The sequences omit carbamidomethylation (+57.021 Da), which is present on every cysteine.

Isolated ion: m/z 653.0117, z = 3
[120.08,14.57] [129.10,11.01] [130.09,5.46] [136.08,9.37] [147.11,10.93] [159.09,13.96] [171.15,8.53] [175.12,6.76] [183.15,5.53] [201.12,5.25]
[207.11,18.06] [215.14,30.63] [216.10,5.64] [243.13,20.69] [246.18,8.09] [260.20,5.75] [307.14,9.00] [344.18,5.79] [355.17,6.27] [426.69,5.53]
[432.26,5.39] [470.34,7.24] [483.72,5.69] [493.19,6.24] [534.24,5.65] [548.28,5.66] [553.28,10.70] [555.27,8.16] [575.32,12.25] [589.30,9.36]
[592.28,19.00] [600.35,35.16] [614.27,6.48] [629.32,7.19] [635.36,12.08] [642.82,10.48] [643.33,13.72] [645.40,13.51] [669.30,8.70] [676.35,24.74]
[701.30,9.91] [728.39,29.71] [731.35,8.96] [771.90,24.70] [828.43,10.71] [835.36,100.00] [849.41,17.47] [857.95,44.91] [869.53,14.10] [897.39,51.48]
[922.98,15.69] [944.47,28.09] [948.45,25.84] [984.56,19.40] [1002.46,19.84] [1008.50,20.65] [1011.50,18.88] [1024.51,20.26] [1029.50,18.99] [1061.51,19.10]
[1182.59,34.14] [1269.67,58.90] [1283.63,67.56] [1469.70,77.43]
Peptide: LETASGEWVDRIPAWVK
Estimated confidence: 0.99
Close rivals: none
Mods: none; Monoisotopic mass: 1956.0105 Da; Bond coverage: 11 of 16; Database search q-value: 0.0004; From protein: 1,4-alpha-glucan branching enzyme (PPAR00522_LOCUS14959, A0A7S0YKA0); Residues the ladder does not order: L1-E2, G6-E7, W8-V9, R11-I12, P13-A14
Explained peaks: 147.11 y1 | 246.18 y2 | 432.26 y3 | 600.35 y5 | 869.53 y7 | 984.56 y8 | 635.36 y10(2+) | 728.39 y12(2+) | 771.90 y13(2+) | 857.95 y15(2+) | 243.13 b2 | 344.18 b3 | 129.10 y1-H2O | 130.09 y1-NH3 | 215.14 a2 | 216.10 int(ASG) | 355.17 int(PAW) | 159.09 imm W
Likely interfering peptide: SFEEFKELIGGEGDLCK, charge 3, m/z 653.31; its peaks: 307.14 y2 | 493.19 b4 | 592.28 y5 | 835.36 y8 | 897.39 b7 | 948.45 y9

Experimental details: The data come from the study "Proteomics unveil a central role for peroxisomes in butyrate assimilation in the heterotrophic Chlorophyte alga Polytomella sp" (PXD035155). Species of origin: Polytomella sp. SAG 198.80. Recorded for this sample: strain: SAG 198.80; material: cells; medium: HBP medium with butyrate (1 gC/L); time: exponential growth phase. The sample was digested using trypsin. MS/MS acquired on Q Exactive HF.